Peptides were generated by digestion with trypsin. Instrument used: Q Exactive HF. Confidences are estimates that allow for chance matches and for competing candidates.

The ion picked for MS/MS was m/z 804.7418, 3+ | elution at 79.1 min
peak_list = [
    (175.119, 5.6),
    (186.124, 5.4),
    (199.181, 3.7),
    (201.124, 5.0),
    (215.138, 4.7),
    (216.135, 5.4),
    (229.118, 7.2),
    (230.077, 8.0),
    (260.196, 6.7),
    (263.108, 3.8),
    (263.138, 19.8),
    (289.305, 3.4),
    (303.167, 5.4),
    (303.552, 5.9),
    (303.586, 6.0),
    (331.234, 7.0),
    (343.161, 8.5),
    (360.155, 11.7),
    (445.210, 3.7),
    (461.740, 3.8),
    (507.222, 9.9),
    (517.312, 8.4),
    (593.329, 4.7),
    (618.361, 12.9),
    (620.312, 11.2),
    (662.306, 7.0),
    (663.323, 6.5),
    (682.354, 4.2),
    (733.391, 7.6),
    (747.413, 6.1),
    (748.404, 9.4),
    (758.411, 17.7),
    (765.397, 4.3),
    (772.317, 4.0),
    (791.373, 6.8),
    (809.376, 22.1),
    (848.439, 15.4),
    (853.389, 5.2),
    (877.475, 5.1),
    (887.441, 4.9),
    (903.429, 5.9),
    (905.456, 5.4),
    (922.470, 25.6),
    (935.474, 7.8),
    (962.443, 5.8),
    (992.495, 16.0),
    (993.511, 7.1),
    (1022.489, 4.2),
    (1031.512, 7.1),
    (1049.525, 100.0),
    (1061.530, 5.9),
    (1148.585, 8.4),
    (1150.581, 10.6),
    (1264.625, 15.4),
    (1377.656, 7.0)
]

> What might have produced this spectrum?
SSKPFDFILDNVGGSTETWALK [0.99]

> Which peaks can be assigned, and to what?
y(10): 1049.525
b(8): 922.470
b(7): 809.376
y(9): 992.495
y(7): 848.439
b(11): 1264.625
y(5): 618.361
int PFD: 360.155
b(10): 1150.581
int PFDF: 507.222
int LDN: 343.161
y(4): 517.312
y(11): 1148.585
int DN: 230.077
y(8): 935.474
int PFDFIL: 733.391
int LD: 229.118
y(10)-H2O: 1031.512
y(13): 1377.656
y(3): 331.234
b(6): 662.306
b(7)-H2O: 791.373
y(2): 260.196
y(6): 747.413
int SK: 216.135
b(3): 303.167
b(8)-NH3: 905.456
int LD-CO: 201.124
b(12)²⁺: 682.354
b(8)²⁺: 461.740

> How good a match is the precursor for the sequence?
Computed m/z 804.7409, giving +1.1 ppm error.

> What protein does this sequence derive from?
NAD(P)H oxidoreductase RTN4IP1, mitochondrial (RTN4IP1, Q0VC50), residues 266 to 287.

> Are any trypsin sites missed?
No missed sites.

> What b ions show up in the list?
b3, b6, b7, b8, b10, b11 and b12.